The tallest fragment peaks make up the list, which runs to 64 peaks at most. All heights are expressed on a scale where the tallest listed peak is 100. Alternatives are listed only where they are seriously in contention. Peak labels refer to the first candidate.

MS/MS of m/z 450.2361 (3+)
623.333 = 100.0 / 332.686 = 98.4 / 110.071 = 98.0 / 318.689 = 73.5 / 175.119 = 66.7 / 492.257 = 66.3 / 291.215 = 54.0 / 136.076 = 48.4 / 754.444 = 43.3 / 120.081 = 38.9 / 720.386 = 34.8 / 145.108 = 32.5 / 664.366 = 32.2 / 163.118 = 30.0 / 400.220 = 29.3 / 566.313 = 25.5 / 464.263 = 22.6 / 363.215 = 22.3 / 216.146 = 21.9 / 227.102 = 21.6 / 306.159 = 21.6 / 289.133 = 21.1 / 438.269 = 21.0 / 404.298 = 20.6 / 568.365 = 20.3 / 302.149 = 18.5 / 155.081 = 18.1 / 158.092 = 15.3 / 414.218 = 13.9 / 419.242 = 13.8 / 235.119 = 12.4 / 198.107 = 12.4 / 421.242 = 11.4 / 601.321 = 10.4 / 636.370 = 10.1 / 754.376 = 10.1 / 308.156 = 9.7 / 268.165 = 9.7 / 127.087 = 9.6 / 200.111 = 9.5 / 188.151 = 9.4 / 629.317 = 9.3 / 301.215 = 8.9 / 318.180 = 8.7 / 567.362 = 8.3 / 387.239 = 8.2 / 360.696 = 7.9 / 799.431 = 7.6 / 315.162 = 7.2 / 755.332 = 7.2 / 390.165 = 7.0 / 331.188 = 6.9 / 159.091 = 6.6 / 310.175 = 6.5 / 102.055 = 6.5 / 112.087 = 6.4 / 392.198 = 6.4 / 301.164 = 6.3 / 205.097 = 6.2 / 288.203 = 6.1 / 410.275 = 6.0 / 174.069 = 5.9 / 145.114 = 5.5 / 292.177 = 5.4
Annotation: 175.119 -> y(1), 306.159 -> y(2), 419.242 -> y(3), 566.313 -> y(4), 623.333 -> y(5), 720.386 -> y(6), 360.696 -> y(6)++, 216.146 -> b(1), 363.215 -> b(2), 492.257 -> b(3), 629.317 -> b(4), 315.162 -> b(4)++, 392.198 -> b(6)++, 158.092 -> y(1)-NH3, 289.133 -> y(2)-NH3, 188.151 -> a(1), 464.263 -> a(3), 601.321 -> a(4), 127.087 -> PG-CO internal, 155.081 -> PG internal, 205.097 -> GF internal, 235.119 -> HP internal, 302.149 -> PGF internal, 318.180 -> GFI internal, 102.055 -> immonium E, 110.071 -> immonium H, 112.087 -> immonium R-NH3, 120.081 -> immonium F, 145.108 -> tag ion
Best match: [iTRAQ4plex]-AFEHPGFIMR [near certain]
Modified residues: an iTRAQ 4-plex tag on the N-terminus; Share of listed intensity explained: 52%; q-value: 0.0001; Precursor neutral mass: 1347.686 Da

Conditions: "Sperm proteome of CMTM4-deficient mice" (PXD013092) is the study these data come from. In terms of species, the sample is from Mus musculus. Sample details: material: sperm; itraq mix: Cmtm4 knockout and wild type. The protease used was trypsin. MS/MS acquired on Q Exactive.